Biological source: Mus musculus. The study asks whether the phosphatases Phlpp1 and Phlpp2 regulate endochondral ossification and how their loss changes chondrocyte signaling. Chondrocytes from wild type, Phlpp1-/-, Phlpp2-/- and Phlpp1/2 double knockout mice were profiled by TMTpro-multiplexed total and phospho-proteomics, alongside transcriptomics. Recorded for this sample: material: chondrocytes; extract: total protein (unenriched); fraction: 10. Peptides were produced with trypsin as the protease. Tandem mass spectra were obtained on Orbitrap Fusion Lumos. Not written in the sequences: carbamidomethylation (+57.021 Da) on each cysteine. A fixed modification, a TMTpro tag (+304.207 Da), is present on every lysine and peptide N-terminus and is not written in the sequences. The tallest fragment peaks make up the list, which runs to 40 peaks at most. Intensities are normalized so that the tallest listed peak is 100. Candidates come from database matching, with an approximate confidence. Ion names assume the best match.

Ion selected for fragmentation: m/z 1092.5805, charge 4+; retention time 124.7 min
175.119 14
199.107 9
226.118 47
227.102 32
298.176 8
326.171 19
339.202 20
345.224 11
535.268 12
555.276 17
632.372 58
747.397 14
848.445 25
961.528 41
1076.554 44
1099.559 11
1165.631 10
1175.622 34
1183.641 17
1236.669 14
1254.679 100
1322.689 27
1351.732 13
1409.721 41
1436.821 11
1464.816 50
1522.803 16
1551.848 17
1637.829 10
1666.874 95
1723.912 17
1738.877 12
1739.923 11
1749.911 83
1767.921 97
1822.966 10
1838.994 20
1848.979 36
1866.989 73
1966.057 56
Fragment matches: 175.119 (y1+ +R), 345.224 (y3+ +GL), 632.372 (y6+ +SSI), 747.397 (y7+ +D), 848.445 (y8+ +T), 961.528 (y9+ +I), 1076.554 (y10+ +D), 1175.622 (y11+ +V), 1322.689 (y12+ +F), 1409.721 (y13+ +S), 1522.803 (y14+ +L), 1637.829 (y15+ +D), 1738.877 (y16+ +T), 535.268 (b2+ +DD), 1183.641 (b5+ +KES), 1254.679 (b6+ +A), 1351.732 (b7+ +P), 1464.816 (b8+ +I), 1551.848 (b9+ +S), 1666.874 (b10+ +D), 1767.921 (b11+ +T), 1866.989 (b12+ +V), 1966.057 (b13+ +V), 1165.631 (b5-H2O+), 1236.669 (b6-H2O+), 1749.911 (b11-H2O+), 1848.979 (b12-H2O+), 1436.821 (a8+), 1739.923 (a11+), 1838.994 (a12+), 199.107 (internal-PE-CO), 226.118 (internal-PQ), 227.102 (internal-PE), 298.176 (internal-PIS), 326.171 (internal-VPE), 339.202 (internal-PQL), 555.276 (internal-PQLTD)
Ranking:
1. DDKESAPISDTVVPEVPQLTDLSFVDITDSSIGLR (99%)
Modified residues: only the fixed ones
Elemental formula: C179[13C]14H314N42[15N]4O67
Monoisotopic mass: 4366.2929 Da
Share of listed intensity explained: 97%
Backbone bonds with an ion: 23 of 34
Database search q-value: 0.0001
Source protein: Fibronectin (Fn1, P11276)
Location: 1251-1285
Organism: Mus musculus